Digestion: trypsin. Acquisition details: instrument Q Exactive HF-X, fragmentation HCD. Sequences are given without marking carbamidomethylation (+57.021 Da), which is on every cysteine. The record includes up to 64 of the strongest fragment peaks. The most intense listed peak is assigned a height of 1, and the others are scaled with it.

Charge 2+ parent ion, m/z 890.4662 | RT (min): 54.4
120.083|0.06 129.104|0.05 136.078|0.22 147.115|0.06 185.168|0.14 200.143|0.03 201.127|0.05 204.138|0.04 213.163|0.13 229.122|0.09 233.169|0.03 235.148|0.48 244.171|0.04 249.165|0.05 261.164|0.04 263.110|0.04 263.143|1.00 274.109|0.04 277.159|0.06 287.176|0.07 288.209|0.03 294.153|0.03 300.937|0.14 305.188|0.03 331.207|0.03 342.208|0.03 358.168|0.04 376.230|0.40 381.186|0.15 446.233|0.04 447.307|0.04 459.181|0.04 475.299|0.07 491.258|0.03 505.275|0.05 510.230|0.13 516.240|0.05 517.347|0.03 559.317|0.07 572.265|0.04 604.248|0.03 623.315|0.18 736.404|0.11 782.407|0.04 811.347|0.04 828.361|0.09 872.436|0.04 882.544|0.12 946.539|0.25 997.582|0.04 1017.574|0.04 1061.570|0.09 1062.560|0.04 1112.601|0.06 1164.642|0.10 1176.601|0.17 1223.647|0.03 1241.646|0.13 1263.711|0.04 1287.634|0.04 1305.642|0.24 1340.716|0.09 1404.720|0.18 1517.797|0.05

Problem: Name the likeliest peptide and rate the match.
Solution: VYIVEDDPIILESM(ox)K (0.90)

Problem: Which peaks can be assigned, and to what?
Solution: b2 at 263.14, a2 at 235.15, b3 at 376.23, y8 at 946.54, y11 at 1305.64, immonium Y at 136.08, y5 at 623.32, y12 at 1404.72, y10 at 1176.60, y3 at 381.19, int. IV-CO at 185.17, y4 at 510.23, int. IV at 213.16, y11-CH4SO at 1241.65, y8-CH4SO at 882.54, y6 at 736.40, y12-CH4SO at 1340.72, int. VE at 229.12, y9 at 1061.57, b4 at 475.30, y5-CH4SO at 559.32, y10-CH4SO at 1112.60, y1 at 147.12, int. YI at 277.16, int. VE-CO at 201.13, int. YI-CO at 249.17, y13 at 1517.80, y1-H2O at 129.10, int. YIVE at 505.28, a4 at 447.31, y4-CH4SO at 446.23, y11-H2O at 1287.63, int. VEDD at 459.18, y2 at 294.15, int. IVE at 342.21